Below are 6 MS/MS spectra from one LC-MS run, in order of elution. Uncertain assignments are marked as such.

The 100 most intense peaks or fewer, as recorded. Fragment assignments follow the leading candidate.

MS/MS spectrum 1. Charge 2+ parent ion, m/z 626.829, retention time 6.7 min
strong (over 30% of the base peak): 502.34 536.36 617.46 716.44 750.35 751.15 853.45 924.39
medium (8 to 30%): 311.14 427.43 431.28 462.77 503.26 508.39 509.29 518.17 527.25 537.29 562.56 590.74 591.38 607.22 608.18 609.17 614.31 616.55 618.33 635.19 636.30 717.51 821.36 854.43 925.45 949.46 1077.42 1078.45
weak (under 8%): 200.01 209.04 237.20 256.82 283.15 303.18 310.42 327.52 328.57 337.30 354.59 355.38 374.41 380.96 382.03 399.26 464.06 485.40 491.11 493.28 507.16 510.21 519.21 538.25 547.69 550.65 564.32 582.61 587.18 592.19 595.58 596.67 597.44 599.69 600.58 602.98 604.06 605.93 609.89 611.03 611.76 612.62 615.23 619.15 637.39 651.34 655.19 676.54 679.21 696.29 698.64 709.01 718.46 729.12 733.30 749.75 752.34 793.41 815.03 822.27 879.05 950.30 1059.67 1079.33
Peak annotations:
303.18,y(2) +KR
374.41,y(3) +A
431.28,y(4) +G
502.34,y(5) +A
716.44,y(7) +VD
853.45,y(8) +H
427.43,y(8)^2
924.39,y(9) +A
462.77,y(9)^2
562.56,y(11)^2 +AQ
590.74,y(12)^2 +G
200.01,b(3) +AGA
399.26,b(5) +QA
536.36,b(6) +H
635.19,b(7) +V
750.35,b(8) +D
821.36,b(9) +A
949.46,b(11) +GA
1077.42,b(12) +K
311.14,b(4)-NH3
518.17,b(6)-H2O
733.30,b(8)-NH3
503.26,y(5) M+1
717.51,y(7) M+1
822.27,b(9) M+1
854.43,y(8) M+1
925.45,y(9) M+1
Leading candidate: AGAQAHVDAGAKR with an M+1 precursor - 60%; else AGAQ(+0.98)AHVDAGAKR - 25%

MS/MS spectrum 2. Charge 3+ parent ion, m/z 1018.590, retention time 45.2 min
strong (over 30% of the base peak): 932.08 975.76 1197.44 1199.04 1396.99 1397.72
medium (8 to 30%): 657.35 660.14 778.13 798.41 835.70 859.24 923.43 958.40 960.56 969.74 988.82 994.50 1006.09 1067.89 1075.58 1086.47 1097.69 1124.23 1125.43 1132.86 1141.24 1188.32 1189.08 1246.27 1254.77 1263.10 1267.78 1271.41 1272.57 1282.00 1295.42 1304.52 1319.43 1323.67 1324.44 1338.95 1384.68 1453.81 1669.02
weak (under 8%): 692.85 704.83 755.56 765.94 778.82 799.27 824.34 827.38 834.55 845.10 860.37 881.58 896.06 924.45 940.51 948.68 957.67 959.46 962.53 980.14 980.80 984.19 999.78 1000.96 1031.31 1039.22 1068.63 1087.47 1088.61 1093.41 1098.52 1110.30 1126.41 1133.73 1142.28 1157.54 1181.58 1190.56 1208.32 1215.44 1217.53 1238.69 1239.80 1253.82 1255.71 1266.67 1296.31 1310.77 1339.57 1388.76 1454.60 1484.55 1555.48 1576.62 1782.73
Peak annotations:
657.35,y(6)
859.24,y(8) +SD
958.40,y(9) +V
1086.47,y(10) +K
1157.54,y(11) +A
1384.68,y(14) +LGG
1132.86,y(22)^2
1197.44,y(23)^2 +E
798.41,y(23)^3
1254.77,y(24)^2 +D
1304.52,y(25)^2 +V
1339.57,y(26)^2 +A
660.14,b(7)
1484.55,b(14)
778.13,b(15)^2 +A
1097.69,b(22)^2
1141.24,b(23)^2 +S
1199.04,b(24)^2 +D
1263.10,b(25)^2 +K
1319.43,b(26)^2 +I
1397.72,b(28)^2 +GV
932.08,b(28)^3
1453.81,b(29)^2 +I
860.37,y(8) M+1
959.46,y(9) M+1
1087.47,y(10) M+1
Leading candidate: FIGGAVDEPVRPFVAILGGAKVSDKIGVIK with an M+1 precursor - 99%
Residues whose order the peaks leave open: F1-G4, P9-V14, L17-G19, G27-V28

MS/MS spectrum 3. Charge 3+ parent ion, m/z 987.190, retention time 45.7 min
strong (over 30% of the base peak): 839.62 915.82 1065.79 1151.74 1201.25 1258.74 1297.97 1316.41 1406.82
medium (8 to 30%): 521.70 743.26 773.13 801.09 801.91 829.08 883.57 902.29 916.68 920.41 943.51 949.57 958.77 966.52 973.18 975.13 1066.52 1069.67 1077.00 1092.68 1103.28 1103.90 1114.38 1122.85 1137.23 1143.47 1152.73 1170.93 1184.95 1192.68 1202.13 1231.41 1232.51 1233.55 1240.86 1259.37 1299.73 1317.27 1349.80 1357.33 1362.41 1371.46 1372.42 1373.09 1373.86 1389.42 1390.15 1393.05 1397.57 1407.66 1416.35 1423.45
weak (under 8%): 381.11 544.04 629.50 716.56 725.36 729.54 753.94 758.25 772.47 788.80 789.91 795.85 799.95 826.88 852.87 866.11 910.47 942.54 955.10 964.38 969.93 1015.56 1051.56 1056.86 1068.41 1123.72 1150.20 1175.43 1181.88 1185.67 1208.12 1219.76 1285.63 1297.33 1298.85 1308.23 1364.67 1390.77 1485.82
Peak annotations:
910.47,y(7)
1068.41,y(9) +SA
729.54,y(12)^2 +ILY
958.77,y(17)^2
1065.79,y(19)^2 +TI
1151.74,y(21)^2 +GD
1201.25,y(22)^2 +V
1258.74,y(23)^2 +D
839.62,y(23)^3
1316.41,y(24)^2 +D
1373.09,y(25)^2 +I
915.82,y(25)^3
1423.45,y(26)^2 +T
1103.28,b(21)^2
1184.95,b(22)^2 +Y
1297.97,b(24)^2 +PE
1371.46,b(25)^2 +F
1406.82,b(26)^2 +A
1051.56,y(9)-NH3
1362.41,b(25)-H2O^2
Leading candidate: LTIDDVGDTISRGGTILYSARYPEFAK with an M+1 precursor - 99%
Residues whose order the peaks leave open: G7-D8, T9-I10, S11-T15, I16-Y18, S19-A20, P23-E24

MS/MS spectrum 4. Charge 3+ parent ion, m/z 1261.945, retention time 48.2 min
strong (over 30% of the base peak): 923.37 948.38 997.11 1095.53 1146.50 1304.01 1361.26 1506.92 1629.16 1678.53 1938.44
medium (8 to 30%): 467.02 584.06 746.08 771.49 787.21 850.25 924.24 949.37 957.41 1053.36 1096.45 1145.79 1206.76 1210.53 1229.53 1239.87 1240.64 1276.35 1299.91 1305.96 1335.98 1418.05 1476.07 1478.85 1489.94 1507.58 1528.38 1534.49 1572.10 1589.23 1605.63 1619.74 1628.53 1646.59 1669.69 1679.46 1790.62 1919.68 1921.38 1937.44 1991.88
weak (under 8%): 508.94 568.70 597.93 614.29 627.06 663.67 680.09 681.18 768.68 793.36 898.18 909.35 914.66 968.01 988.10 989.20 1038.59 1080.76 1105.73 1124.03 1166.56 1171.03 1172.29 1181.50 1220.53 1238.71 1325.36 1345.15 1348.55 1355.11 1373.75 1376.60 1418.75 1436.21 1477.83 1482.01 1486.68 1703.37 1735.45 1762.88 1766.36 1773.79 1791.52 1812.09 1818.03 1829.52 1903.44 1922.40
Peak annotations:
948.38,y(8)
1095.53,y(9) +F
1166.56,y(10) +A
1376.60,y(12) +PL
746.08,y(13)^2 +N
1619.74,y(14) +E
923.37,y(16)^2 +PE
997.11,y(17)^2 +M(+15.99)
1053.36,y(18)^2 +L
1146.50,y(20)^2 +N(+0.98)A
1239.87,y(21)^2 +W
1304.01,y(22)^2 +E
1361.26,y(23)^2 +D
1478.85,y(25)^2 +SF
1506.92,y(26)^2 +G
1572.10,y(27)^2 +E
1629.16,y(28)^2 +D
1735.45,y(30)^2 +IV
771.49,b(7)
1938.44,b(17)
1345.15,b(24)^2
1418.75,b(25)^2 +F
1762.88,b(31)^2
1669.69,y(29)-H2O^2
1335.98,b(24)-H2O^2
1486.68,b(27)-H2O^2
1678.53,b(15) or y(29)^2
949.37,y(8) M+1
1096.45,y(9) M+1
Leading candidate: ISNIVDEGSFDEWN(+0.98)ALM(+15.99)PEENPLAFPGYENKLK - 80%

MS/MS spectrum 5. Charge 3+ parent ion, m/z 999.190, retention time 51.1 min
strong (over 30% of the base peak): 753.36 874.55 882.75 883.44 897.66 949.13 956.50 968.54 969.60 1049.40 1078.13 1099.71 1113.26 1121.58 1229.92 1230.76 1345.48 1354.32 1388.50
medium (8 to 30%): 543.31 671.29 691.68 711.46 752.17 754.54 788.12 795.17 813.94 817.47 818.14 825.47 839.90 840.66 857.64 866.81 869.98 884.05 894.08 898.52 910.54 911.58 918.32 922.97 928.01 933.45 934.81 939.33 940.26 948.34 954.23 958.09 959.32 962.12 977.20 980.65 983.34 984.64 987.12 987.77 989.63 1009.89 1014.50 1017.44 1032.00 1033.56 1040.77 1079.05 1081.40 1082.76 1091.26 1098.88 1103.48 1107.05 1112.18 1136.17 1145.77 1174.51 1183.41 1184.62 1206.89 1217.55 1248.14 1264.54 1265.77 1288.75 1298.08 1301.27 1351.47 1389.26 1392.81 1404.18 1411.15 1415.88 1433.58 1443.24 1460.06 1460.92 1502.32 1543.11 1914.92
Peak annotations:
543.31,y(5)
753.36,y(7) +PL
840.66,y(8) +S
897.66,y(9) +G
1099.71,y(11) +TT
1230.76,y(12) +M
1183.41,y(22)^2
1433.58,y(26)^2
956.50,y(26)^3
968.54,b(8)
1081.40,b(9) +L
1388.50,b(12) +SGY
825.47,b(14)^2 +FN
882.75,b(15)^2 +D
1049.40,b(18)^2 +MTT
1078.13,b(19)^2 +G
1121.58,b(20)^2 +S
1298.08,b(24)^2
1354.32,b(25)^2 +I
1411.15,b(26)^2 +I
1288.75,b(24)-H2O^2
948.34,b(16)^2 or y(18)-H2O^2
754.54,y(7) M+1
898.52,y(9) M+1
Leading candidate: KEKDQPEILSGYFNDMTTGSPLAAIIR with an M+1 precursor - 85%; else KEKDQPEILSGYFN(+0.98)DMTTGSPLAAIIR - 10%
Residues whose order the peaks leave open: E2-Q5, P6-I8, S10-Y12, F13-N14, P21-L22

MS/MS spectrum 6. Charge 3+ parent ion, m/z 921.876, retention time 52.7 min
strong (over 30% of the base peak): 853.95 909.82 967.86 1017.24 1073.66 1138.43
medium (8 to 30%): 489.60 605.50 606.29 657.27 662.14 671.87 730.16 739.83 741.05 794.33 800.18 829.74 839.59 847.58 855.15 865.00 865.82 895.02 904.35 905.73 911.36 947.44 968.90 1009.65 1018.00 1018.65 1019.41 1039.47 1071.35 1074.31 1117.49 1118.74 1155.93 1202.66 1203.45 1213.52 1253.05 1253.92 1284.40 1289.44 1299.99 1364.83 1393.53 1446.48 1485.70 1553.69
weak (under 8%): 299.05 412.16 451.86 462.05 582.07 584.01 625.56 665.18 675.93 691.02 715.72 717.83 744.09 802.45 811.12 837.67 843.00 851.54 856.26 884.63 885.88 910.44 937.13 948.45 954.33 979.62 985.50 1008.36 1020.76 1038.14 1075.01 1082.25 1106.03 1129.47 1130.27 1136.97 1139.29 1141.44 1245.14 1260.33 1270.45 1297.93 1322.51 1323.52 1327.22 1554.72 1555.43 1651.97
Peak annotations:
657.27,y(6)
605.50,y(11)^2
1322.51,y(12) +I
739.83,y(14)^2 +VG
853.95,y(16)^2 +LD
910.44,y(17)^2 +I
967.86,y(18)^2 +N
1017.24,y(19)^2 +V
1073.66,y(20)^2 +I
1138.43,y(21)^2 +E
1202.66,y(22)^2 +E
1253.05,y(23)^2 +T
865.00,y(24)^3 +S
730.16,b(7)
1284.40,b(12)
1553.69,b(15) +VGI
1039.47,b(10)-NH3
1323.52,y(12) M+1
1554.72,b(15) M+1
Leading candidate: LGSTEEIVNILDVGIPKITIPVKTGR with an M+1 precursor - 90%
Residues whose order the peaks leave open: L1-G2, L11-D12, V13-G14, P16-I20, P21-R26

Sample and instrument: The sample derives from Trichococcus patagoniensis. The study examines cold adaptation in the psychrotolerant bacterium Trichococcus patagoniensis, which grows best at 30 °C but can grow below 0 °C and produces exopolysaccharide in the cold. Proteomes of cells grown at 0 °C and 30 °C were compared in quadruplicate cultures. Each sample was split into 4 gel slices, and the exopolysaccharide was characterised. The sample: strain: DSM 18806T; material: cells; treatment: growth at 0 °C; extract: French press lysate, in-gel tryptic digest; fraction: gel slice c. Protein digestion was performed with trypsin. Measured on LTQ Orbitrap (CID). MS2 resolution: low (0.5 m/z tolerance).